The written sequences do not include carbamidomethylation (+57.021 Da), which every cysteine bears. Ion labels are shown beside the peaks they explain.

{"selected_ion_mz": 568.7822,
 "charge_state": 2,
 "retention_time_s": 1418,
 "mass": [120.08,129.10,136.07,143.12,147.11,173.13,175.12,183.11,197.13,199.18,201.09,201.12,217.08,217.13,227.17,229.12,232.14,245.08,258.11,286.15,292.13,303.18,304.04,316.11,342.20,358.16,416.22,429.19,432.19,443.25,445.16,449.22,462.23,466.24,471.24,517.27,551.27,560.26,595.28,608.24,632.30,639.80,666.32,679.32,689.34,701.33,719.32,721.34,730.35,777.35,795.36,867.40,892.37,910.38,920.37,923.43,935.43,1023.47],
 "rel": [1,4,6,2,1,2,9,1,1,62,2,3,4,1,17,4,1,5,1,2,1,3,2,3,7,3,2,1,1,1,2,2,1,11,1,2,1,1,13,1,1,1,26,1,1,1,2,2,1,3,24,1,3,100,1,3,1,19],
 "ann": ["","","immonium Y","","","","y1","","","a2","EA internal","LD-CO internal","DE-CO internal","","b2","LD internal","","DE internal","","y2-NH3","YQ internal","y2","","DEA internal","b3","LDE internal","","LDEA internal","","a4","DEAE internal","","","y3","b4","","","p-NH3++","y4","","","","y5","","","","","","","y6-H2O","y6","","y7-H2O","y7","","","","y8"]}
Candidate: LLDEAEYQR - 99%
Calculated monoisotopic mass: 1135.5510 Da; Matched intensity: 88%; Backbone bonds with an ion: 8 of 8; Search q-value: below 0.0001; Protein match: Protein kinase domain-containing protein (scyl-1, Q23215); Measured neutral mass: 1135.550 Da

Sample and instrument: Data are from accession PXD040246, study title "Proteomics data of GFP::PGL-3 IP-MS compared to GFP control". The biological material was derived from Caenorhabditis elegans. Conditions of this sample: material: embryos; treatment: heat stress (26 °C); extract: GFP-Trap immunoprecipitation. Peptides were generated by digestion with trypsin. Spectra were acquired by HCD fragmentation; the instrument was Orbitrap Exploris 480.